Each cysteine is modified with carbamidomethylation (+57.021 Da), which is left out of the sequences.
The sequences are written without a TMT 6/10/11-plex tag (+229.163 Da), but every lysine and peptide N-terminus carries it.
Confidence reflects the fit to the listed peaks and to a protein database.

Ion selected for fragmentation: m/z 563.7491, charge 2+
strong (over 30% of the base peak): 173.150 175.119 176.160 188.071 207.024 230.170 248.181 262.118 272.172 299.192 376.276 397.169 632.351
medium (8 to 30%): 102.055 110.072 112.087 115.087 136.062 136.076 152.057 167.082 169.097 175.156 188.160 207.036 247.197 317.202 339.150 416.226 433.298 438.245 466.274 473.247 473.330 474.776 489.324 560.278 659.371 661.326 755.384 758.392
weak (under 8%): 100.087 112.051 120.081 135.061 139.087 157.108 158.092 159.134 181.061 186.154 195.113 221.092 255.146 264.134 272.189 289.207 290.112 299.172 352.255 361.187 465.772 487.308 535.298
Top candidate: S[Phospho]PS[Phospho]PPPR
P(correct): 0.99
Calculated mass: 1125.4824 Da; Mass error: +1.1 ppm; Explained intensity: 33%; Bonds covered: 4 of 6; Organism: Homo sapiens; Measured neutral mass: 1125.484 Da; Order not shown by the fragments: P2-S3
Peak assignments: 112.087 [imm. R-NH3], 157.108 [y1-H2O], 158.092 [y1-NH3], 175.119 [y1], 230.170 [whole tag], 255.146 [y2-NH3], 272.172 [y2], 397.169 [b1], 466.274 [y4], 535.298 [y5-H3PO4], 632.351 [y6-H3PO4]

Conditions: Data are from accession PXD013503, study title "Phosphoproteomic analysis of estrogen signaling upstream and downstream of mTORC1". The biological material was derived from Homo sapiens. Recorded on Q Exactive.